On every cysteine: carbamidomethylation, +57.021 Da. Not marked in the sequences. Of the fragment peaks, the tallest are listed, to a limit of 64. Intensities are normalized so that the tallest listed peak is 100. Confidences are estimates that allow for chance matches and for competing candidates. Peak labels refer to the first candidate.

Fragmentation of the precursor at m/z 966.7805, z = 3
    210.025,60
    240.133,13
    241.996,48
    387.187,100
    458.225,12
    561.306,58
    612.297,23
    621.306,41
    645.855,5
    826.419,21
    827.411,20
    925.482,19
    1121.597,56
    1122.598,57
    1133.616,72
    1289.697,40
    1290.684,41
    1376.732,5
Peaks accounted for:
- y7, 826.419
- y8, 925.482
- y10, 1121.597
- y10++, 561.306
- y12, 1289.697
- y13, 1376.732
- internal VTAD, 387.187
- y10 M+1, 1122.598
Assignment: VGDQDTGPN(deam)TGGMGAYSPAPVVTADVHQR
Confidence: unlikely
Close rivals: VGDQ(deam)DTGPNTGGMGAYSPAPVVTADVHQR - unlikely; VGDQDTGPNTGGMGAYSPAPVVTADVHQR isolated at M+1 - unlikely

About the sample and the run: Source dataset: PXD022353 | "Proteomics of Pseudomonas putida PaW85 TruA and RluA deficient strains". The sample under study is from Pseudomonas putida KT2440. Recorded for this sample: strain: PaW85 (KT2440 isogenic); material: whole cells; genotype: rluA deletion; medium: M9 glucose + casamino acids; time: mid-log phase. Enzyme used for proteolysis: trypsin. Spectra from LTQ Orbitrap XL.